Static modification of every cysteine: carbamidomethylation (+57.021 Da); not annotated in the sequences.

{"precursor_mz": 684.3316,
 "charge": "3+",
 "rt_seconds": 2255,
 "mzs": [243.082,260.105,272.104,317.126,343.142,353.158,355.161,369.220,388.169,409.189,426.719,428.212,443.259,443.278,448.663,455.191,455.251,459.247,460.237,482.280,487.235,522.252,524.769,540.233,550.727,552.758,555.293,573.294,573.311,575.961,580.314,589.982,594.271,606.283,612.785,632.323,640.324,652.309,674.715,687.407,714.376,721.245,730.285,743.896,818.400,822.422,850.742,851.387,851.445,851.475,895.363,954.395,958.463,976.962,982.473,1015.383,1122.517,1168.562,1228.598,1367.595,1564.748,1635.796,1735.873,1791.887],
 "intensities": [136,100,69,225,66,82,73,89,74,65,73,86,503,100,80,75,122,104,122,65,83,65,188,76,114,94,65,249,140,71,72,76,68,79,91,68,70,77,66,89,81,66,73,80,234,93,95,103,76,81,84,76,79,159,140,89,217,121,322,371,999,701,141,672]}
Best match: VCGVAPEGLWMHVGDPQAK
Match probability: 99%
Next best: nothing close
Mods: only the fixed ones; Intensity explained: 44%; Backbone bonds with an ion: 9 of 18; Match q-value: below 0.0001; Observed mass: 2049.973 Da; Order taken from the database: V1-C2, P6-L9, V13-D15, P16-K19
Assigned peaks: {"b2": 260.105, "b3": 317.126, "int. APEG": 355.161, "y4": 443.259, "b5": 487.235, "y11-18^2": 632.323, "y7": 714.376, "y15^2": 818.400, "y8": 851.445, "y9": 982.473, "y10": 1168.562, "y14": 1564.748, "y15": 1635.796, "y17": 1791.887}

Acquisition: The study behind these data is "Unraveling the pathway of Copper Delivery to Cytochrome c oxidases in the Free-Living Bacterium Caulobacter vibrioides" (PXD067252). Organism(s): Caulobacter vibrioides NA1000. Sample details: strain: NA1000; material: whole cells. Proteolysis was carried out with trypsin. MS/MS acquired on timsTOF Pro.